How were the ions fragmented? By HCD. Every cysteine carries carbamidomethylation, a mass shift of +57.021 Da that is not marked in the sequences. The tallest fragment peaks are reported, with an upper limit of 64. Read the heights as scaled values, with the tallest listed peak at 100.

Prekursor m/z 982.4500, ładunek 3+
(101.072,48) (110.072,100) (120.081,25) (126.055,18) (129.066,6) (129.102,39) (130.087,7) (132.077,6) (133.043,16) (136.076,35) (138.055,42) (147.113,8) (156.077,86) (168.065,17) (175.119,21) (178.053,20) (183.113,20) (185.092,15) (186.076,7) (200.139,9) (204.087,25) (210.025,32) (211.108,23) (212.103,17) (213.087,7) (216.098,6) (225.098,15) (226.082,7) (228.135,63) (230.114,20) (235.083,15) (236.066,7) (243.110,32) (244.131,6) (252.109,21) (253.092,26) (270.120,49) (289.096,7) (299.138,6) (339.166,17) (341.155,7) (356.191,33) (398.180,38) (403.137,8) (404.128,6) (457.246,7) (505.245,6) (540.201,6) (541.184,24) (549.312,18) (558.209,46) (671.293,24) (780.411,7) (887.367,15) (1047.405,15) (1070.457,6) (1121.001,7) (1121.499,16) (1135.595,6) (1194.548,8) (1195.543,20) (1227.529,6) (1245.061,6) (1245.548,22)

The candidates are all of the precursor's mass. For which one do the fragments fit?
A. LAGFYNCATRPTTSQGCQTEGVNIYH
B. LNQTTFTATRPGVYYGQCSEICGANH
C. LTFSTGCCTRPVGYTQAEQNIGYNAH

Answer: B
Series b and y, matched ions: 1 for A, 15 for B and 2 for C.

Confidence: very strong, 99%
Matched peaks:
- 110.072: immonium H
- 156.077: y1
- 228.135: b2
- 270.120: y2
- 101.072: immonium Q
- 558.209: y5
- 398.180: y4
- 136.076: immonium Y
- 356.191: b3
- 243.110: internal-NQ
- 253.092: y2-NH3
- 120.081: immonium F
- 541.184: y5-NH3
- 671.293: y6
- 211.108: b2-NH3
- 252.109: y2-H2O
- 230.114: internal-QT
- 212.103: internal-QT-H2O
- 339.166: b3-NH3
- 1121.499: y20++ M+1
- 133.043: immonium C(cam)
- 1047.405: y9
- 887.367: y8
- 200.139: a2
- 1194.548: b21++
- 457.246: b4
- 341.155: y3
- 289.096: internal-QC
- 1121.001: y20++
- 1070.457: y19++
- 129.066: internal-GA
- 1245.061: y22++